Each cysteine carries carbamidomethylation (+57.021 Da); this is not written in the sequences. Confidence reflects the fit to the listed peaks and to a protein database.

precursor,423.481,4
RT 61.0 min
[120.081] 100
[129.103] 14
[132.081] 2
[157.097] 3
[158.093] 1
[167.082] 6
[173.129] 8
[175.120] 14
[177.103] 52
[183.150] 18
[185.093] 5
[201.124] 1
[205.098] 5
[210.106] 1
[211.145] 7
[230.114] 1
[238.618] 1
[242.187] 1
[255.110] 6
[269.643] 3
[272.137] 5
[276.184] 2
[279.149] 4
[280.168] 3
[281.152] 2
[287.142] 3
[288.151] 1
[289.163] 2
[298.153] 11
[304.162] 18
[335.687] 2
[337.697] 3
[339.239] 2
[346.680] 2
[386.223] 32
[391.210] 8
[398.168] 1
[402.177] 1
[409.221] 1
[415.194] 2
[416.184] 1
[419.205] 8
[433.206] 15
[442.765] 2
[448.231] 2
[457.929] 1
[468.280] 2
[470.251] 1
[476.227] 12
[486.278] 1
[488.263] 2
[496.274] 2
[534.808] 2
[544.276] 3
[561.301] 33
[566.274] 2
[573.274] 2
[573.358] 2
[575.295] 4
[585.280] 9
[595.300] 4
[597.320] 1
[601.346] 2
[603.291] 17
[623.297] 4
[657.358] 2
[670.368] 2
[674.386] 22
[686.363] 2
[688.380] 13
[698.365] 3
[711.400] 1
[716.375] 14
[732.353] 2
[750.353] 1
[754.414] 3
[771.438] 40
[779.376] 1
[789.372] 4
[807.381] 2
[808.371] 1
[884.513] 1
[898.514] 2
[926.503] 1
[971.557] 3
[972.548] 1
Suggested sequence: GFDRFPSLPLKEER, 99%
Chemical formula: C77H119N21O22
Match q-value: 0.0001
Protein: Small heat shock protein C2 (hspC, Q1Q416)
Species: Kuenenia stuttgartiensis
Measured neutral mass: 1689.895 Da
Residues whose order the peaks leave open: none
Fragment assignments: 175.12 y1; 304.16 y2; 433.21 y3; 561.30 y4; 281.15 y4++; 674.39 y5; 337.70 y5++; 771.44 y6; 386.22 y6++; 442.77 y7++; 971.56 y8; 486.28 y8++; 534.81 y9++; 457.93 y11+++; 496.27 y12+++; 409.22 y13++++; 205.10 b2; 476.23 b4; 238.62 b4++; 623.30 b5; 807.38 b7; 158.09 y1-NH3; 415.19 y3-H2O; 416.18 y3-NH3; 544.28 y4-NH3; 657.36 y5-NH3; 754.41 y6-NH3; 789.37 b7-H2O; 177.10 a2; 448.23 a4; 595.30 a5; 157.10 int PS-CO; 167.08 int PS-H2O; 173.13 int SL-CO; 183.15 int LP-CO; 185.09 int PS; 201.12 int SL; 211.15 int LP; 242.19 int LK; 272.14 int DR; 339.24 int PLK; 419.21 int FDR; 468.28 int PLKE; 488.26 int RFPS; 566.27 int FDRF; 120.08 immonium F

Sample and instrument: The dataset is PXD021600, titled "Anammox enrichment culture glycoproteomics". The study's record names Candidatus Kuenenia stuttgartensis and Candidatus Brocadia sapporoensis. Digestion of the proteins employed trypsin. Fragmentation by HCD; spectra measured on Q Exactive.